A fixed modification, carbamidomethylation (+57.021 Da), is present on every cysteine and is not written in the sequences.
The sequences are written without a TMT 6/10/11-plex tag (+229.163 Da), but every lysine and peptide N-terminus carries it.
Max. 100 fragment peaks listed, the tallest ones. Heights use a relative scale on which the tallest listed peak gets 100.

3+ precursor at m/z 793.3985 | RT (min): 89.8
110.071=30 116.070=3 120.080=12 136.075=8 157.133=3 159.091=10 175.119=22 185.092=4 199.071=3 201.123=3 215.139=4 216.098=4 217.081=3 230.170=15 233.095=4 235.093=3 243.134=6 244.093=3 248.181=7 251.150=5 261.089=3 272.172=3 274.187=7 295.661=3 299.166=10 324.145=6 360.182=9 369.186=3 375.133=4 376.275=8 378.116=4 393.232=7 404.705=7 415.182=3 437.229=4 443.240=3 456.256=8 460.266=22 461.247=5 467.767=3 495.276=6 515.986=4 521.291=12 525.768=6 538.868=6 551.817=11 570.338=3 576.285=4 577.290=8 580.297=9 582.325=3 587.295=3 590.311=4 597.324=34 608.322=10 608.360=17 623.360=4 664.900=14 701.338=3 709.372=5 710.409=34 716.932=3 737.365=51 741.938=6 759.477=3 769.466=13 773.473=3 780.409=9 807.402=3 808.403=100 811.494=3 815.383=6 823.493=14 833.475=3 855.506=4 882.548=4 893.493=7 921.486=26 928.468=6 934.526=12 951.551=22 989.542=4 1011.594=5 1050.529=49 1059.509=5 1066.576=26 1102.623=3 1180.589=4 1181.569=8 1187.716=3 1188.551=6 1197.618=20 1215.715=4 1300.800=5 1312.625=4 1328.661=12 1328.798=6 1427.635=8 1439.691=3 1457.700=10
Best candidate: YQSEAIEMMDQIIHWVR (0.99)
Mods: only the fixed ones | Molecular formula: C103[13C]4H165N26[15N]O30S2 | Precursor error: -1.0 ppm | Explained intensity: 71% | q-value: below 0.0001 | Taxon: Mus musculus | Precursor neutral mass: 2377.174 Da | Residues the ladder does not order: none
Ions assigned: imm. H at 110.071, imm. Y at 136.075, imm. W at 159.091, y1 at 175.119, int SE-18 at 199.071, int IE-28 at 215.139, int QS at 216.098, int SE at 217.081, whole tag at 230.170, int EM-28 at 233.095, int IE at 243.134, int DQ at 244.093, int IH at 251.150, int EM at 261.089, y2 at 274.187, y4^2+ at 299.166, int HW at 324.145, int MDQ at 375.133, int MMD at 378.116, b1 at 393.232, int IHW at 437.229, y3-17 at 443.240, y3 at 460.266, y7-17^2+ at 467.767, b2 at 521.291, y4-17 at 580.297, b3-18 at 590.311, y4 at 597.324, b3 at 608.322, a4 at 709.372, y5 at 710.409, b4 at 737.365, a5 at 780.409, b5 at 808.403, y6 at 823.493, a6 at 893.493, b6 at 921.486, y7-17 at 934.526, y7 at 951.551, b7 at 1050.529, y8 at 1066.576, y9-17 at 1180.589, b8 at 1181.569, y9 at 1197.618, y10 at 1328.661, b10 at 1427.635, y11-18 at 1439.691, y11 at 1457.700

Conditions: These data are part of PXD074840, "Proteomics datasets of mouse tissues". Species: Mus musculus. Conditions of this sample: strain: C57BL/6N; sex: male and female mixed in TMT set. The proteins were cleaved with trypsin. Mass spectrometer: Orbitrap Exploris 240. Fragmentation method: HCD.